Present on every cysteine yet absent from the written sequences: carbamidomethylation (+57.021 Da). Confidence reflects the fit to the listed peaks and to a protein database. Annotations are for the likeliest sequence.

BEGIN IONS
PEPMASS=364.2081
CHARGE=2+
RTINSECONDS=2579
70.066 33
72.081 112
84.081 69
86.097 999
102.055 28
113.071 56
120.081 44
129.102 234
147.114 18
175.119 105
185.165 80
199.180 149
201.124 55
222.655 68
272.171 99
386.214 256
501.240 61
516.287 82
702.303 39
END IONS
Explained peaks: immonium L/I 86.097; y4 386.214; a2 199.180; y1 175.119; y2 272.171; y5 501.240; immonium P 70.066
Possible sequences:
#1 LLDGGPR 0.99
Observed mass: 726.402 Da; Order taken from the database: none

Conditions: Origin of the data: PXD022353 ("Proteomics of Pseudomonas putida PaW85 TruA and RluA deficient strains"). organism=Pseudomonas putida KT2440. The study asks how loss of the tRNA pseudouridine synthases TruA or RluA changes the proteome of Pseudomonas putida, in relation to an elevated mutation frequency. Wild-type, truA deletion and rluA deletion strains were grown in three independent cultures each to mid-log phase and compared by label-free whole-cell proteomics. The peptides come from proteins digested with trypsin. The measurements were made on LTQ Orbitrap XL.